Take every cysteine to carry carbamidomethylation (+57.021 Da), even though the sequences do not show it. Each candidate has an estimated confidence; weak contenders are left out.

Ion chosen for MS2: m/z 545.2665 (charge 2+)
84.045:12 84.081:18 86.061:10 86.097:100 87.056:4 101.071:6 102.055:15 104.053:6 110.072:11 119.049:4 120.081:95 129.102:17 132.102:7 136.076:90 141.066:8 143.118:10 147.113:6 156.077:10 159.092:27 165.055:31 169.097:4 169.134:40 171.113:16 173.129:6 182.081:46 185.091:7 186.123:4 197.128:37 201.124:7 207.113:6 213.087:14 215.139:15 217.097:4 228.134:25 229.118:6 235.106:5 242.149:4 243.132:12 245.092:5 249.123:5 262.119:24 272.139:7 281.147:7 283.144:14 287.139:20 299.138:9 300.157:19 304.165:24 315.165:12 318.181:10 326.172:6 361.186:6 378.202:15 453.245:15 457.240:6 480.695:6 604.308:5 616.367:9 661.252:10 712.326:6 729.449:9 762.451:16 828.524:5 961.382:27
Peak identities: 86.097 is imm L/I; 87.056 is imm N; 136.076 is imm Y; 182.081 is y(1); 281.147 is y(2); 299.138 is a(2); 315.165 is internal-SNL; 378.202 is y(3); 712.326 is b(6)
Peptide call: YYSNLAPVY (confidence 0.45); else something unlisted (confidence 0.55)

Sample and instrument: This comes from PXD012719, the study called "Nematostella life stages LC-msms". Taxon: Nematostella vectensis. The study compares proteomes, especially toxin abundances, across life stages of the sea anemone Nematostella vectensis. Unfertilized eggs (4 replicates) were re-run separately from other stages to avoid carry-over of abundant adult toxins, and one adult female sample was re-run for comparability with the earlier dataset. Proteins were subjected to digestion with trypsin. Measurements were performed with Q Exactive as the instrument. The software merged each recognised isotope cluster into one peak at charge 1.